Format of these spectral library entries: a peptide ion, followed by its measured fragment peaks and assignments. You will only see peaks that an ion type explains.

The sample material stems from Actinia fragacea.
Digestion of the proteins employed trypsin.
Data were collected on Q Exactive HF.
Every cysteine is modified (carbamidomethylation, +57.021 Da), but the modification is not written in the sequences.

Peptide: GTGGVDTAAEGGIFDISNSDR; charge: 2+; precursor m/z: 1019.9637
1180.55 100 [y11]; 1380.64 79 [y13]; 1309.60 59 [y12]
1451.67 48 [y14]; 953.43 38 [y8]; 691.33 37 [y6]
578.25 34 [y5]; 1667.75 29 [y16]; 1123.53 23 [y10]
1552.72 22 [y15]; 806.36 18 [y7]; 175.12 18 [y1]
641.29 14 [b8-H2O]; 354.18 14 [b5-H2O]; 712.32 13 [b9-H2O]
570.25 12 [b7-H2O]; 344.19 12 [a5]; 491.22 11 [y4]
372.19 10 [b5]; 329.14 10 [int(GGVD)]; 487.21 9 [b6]
273.12 9 [b4]; 469.20 9 [b6-H2O]; 1291.58 8 [y12-H2O]
588.26 7 [b7]; 841.36 7 [b10-H2O]; 659.30 7 [b8]
1649.72 6 [y16-H2O]; 1066.51 6 [y9]; 214.12 5 [int(GGV)]
228.13 5 [int(GGI)]; 120.08 5 [imm F]; 430.19 5 [int(DISN)]
198.09 4 [b3-H2O]
Probability correct: 0.90

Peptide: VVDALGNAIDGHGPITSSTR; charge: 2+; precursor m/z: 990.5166
818.43 100 [y8]; 1012.51 86 [y10]; 1127.54 80 [y11]
1482.72 75 [y15]; 982.00 62 [parent-H2O++ isotope]; 1240.62 57 [y12]
385.21 44 [b4]; 741.86 40 [y15++]; 891.43 36 [y18++]
314.17 34 [b3]; 981.50 34 [parent-H2O++]; 740.39 30 [b8]
761.41 29 [y7]; 833.92 26 [y17++]; 1311.66 25 [y13]
955.49 24 [y9]; 1411.72 23 [b15-H2O]; 1425.69 20 [y14]
551.27 18 [y5]; 399.22 17 [int(VDAL)]; 798.41 17 [y16++]
713.35 17 [y14++]; 199.14 16 [b2]; 450.23 16 [y4]
498.29 16 [b5]; 1595.80 15 [y16]; 1162.57 13 [b12]
300.15 13 [int(DAL)]; 286.14 13 [int(VDA)]; 1134.59 10 [a12]
175.12 9 [y1]; 171.15 8 [a2]; 620.81 8 [y12++]
276.17 8 [y2]; 363.20 8 [y3]; 968.50 7 [b10]
Probability correct: 0.99

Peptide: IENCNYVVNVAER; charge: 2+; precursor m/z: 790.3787
786.44 100 [y7]; 687.37 89 [y6]; 1063.55 58 [y9]
949.51 55 [y8]; 588.31 52 [y5]; 243.13 45 [b2]
1337.62 35 [y11]; 215.14 32 [a2]; 375.20 30 [y3]
175.12 30 [y1]; 275.08 29 [int(NC)]; 1223.58 27 [y10]
357.18 18 [b3]; 304.16 12 [y2]; 474.26 12 [y4]
136.07 11 [imm Y]; 133.04 11 [imm C(cam)]; 389.12 10 [int(NCN)]
552.18 10 [int(NCNY)]; 438.14 7 [int(CNY)]
Probability correct: 0.99

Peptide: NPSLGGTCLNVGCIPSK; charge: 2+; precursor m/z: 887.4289
331.20 100 [y3]; 281.12 67 [b3-H2O]; 1362.64 64 [y13]
212.10 54 [b2]; 661.33 41 [y6]; 874.44 22 [y8]
147.11 18 [y1]; 394.21 17 [b4-H2O]; 195.08 17 [b2-NH3]
234.14 16 [y2]; 299.13 15 [b3]; 1475.72 15 [y14]
1562.75 13 [y15]; 1147.55 13 [y10]; 282.11 12 [b3-NH3]
1305.62 12 [y12]; 184.11 12 [a2]; 201.12 11 [int(SL)]
760.40 11 [y7]; 129.10 10 [y1-H2O]; 604.31 9 [y5]
173.13 8 [int(SL-CO)]; 452.21 8 [b5-NH3]; 987.52 8 [y9]
185.09 8 [int(PS)]; 216.13 8 [y2-H2O]; 444.28 7 [y4]
157.10 6 [int(VG)]; 1248.60 6 [y11]
Probability correct: 0.90

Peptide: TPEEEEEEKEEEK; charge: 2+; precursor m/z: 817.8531
767.32 100 [y12++]; 1307.54 29 [y10]; 199.11 28 [b2]
1436.58 28 [y11]; 1178.50 25 [y9]; 171.11 24 [a2]
808.84 22 [parent-H2O++]; 129.10 19 [y1-H2O]; 102.05 16 [imm E]
276.15 16 [y2]; 328.15 15 [b3]; 147.11 15 [y1]
1049.45 14 [y8]; 718.79 14 [y11++]; 387.19 14 [y3-H2O]
586.23 14 [b5]; 457.19 13 [b4]; 709.79 13 [y11-H2O++]
258.14 13 [y2-H2O]; 259.09 13 [int(EE)]; 1359.53 12 [b11]
920.41 11 [y7]; 654.27 11 [y10++]; 744.79 11 [b12++]
227.10 10 [int(PE)]; 1418.57 10 [y11-H2O]; 534.24 10 [y4]
645.27 9 [y10-H2O++]; 791.38 9 [y6]; 516.23 9 [y4-H2O]
758.32 8 [y12-H2O++]; 356.14 8 [int(PEE)]; 1289.54 8 [y10-H2O]
715.27 8 [b6]; 1160.49 8 [y9-H2O]; 662.33 8 [y5]
405.20 7 [y3]; 973.37 7 [b8]; 130.09 6 [y1-NH3]
485.18 6 [int(PEEE)]; 310.14 5 [b3-H2O]
Probability correct: 0.99